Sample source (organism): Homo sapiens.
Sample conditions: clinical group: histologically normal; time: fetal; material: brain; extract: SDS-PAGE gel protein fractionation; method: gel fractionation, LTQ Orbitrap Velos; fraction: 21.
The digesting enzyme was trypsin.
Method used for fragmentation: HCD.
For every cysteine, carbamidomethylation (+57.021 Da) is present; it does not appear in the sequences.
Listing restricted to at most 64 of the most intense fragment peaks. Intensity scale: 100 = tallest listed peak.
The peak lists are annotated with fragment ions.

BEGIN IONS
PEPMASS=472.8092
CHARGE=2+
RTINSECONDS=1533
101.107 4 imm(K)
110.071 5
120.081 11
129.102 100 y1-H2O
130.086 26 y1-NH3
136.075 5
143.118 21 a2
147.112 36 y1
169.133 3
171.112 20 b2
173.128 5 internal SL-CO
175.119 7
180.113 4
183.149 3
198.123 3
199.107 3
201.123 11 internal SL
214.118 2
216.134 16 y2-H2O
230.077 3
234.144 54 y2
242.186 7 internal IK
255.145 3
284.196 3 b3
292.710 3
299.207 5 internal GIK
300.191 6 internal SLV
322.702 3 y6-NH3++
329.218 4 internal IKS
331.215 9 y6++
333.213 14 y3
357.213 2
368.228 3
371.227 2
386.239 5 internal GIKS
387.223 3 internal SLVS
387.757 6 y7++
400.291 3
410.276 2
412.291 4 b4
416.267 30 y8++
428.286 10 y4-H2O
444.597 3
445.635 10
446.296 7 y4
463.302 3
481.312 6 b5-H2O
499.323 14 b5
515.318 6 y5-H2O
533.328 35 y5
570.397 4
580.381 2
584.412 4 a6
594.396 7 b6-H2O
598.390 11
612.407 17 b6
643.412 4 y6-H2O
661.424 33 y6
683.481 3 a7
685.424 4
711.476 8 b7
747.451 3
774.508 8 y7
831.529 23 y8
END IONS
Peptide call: LGIKSLVSK
Est. probability: 0.50
Other contenders: LGLKSLVSK (0.50)